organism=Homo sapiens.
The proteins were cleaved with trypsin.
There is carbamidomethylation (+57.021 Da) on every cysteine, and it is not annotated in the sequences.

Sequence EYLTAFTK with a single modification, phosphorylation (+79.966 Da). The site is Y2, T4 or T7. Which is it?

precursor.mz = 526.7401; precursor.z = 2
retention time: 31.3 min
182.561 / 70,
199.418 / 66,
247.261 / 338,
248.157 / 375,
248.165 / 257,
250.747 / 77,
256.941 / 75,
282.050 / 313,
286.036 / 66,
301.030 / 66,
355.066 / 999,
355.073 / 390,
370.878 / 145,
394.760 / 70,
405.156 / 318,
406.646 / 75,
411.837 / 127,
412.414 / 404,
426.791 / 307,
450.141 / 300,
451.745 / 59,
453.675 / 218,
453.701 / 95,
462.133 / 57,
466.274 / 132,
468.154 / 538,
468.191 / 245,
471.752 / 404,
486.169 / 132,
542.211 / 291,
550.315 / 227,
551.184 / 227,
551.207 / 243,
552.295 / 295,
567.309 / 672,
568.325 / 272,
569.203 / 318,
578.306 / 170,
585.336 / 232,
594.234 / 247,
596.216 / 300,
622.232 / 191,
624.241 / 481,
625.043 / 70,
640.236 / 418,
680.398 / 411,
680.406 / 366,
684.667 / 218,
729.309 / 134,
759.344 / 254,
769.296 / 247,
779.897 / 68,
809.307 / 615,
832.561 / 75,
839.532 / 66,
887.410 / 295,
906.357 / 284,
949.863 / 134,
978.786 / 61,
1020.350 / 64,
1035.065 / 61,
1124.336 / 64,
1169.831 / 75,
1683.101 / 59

Y2, not T4, is consistent with b3 at 486.169, y5 at 567.309 and y6 at 680.398. Ion(s) y2 at 248.157, y5 at 567.309 and y6 at 680.398: match for Y2, no match for T7. site: Y2 | peptide: EY[Phospho]LTAFTK.

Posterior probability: 99%
Explained peaks:
248.157  y2
355.066  b2-H2O
453.701  y7-NH3++
466.274  y4
468.154  b3-H2O
486.169  b3
567.309  y5
569.203  b4-H2O
640.236  b5-H2O
680.398  y6
906.357  b7